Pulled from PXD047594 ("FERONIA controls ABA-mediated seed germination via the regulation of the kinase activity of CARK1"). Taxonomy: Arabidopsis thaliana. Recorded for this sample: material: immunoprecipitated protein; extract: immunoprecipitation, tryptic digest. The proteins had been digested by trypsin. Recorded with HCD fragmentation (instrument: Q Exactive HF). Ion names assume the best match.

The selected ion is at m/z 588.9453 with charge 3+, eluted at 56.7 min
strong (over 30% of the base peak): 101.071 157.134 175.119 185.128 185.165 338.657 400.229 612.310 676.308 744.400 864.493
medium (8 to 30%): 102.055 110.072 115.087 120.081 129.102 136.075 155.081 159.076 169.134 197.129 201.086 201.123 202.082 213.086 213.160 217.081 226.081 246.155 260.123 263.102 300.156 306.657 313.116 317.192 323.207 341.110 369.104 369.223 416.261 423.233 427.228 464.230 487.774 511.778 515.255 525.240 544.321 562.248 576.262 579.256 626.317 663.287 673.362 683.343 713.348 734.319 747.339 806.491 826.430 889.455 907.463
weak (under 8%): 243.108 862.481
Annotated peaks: none made
Peptide matches: no peptide assigned
Neutral mass: 1763.814 Da